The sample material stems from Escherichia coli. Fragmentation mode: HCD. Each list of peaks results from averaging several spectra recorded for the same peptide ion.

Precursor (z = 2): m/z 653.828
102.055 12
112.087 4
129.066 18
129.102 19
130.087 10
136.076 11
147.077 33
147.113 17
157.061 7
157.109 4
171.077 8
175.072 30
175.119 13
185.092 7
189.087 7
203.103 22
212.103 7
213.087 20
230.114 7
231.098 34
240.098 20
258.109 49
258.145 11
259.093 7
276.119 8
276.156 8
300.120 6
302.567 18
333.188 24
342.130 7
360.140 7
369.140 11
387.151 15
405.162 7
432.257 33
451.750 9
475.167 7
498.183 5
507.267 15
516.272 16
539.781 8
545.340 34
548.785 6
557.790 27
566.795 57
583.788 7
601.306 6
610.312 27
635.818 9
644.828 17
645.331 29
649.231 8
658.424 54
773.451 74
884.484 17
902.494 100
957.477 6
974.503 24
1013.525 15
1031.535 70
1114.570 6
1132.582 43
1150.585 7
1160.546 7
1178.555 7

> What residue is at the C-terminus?
Lysine, K.

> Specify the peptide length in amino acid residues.
A total of 11 residues.

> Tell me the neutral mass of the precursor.
In daltons, 1305.641, from (m/z − 1.00728) × 2.

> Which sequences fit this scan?
SSTEEDLLREK - 99%

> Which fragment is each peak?
y7 902.494; y6 773.451; y9^2 566.795; y5 658.424; b3-18 258.109; y9 1132.582; internal TE 231.098; y4 545.340; y3 432.257; a2 147.077; b2 175.072; y9-18^2 557.790; y10^2 610.312; internal TE-28 203.103; internal TE-18 213.087; y1-18 129.102; y1 147.113; parent-18^2 644.828; y7-18 884.484; b4-18 387.151; immonium E 102.055; y2-18 258.145; y1-17 130.087; y7^2 451.750; b6 649.231; y2 276.156; internal ST-18 171.077; b3 276.119; b10 1160.546; internal TEE 360.140; internal TEED 475.167; b2-18 157.061; internal EE 259.093; internal TEE-18 342.130; internal ST 189.087; b4 405.162; y10-18^2 601.306; y9-18 1114.570; immonium R-17 112.087

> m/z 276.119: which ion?
The peak at m/z 276.119 belongs to b3, i.e. the first 3 residues (SST), charge 1+.

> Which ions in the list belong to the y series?
y1, y2, y3, y4, y5, y6, y7, y9 and y10.

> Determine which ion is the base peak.
Assignment for m/z 902.494: y7, i.e. the last 7 residues (EDLLREK), charge 1+.

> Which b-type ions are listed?
b2, b3, b4, b6 and b10.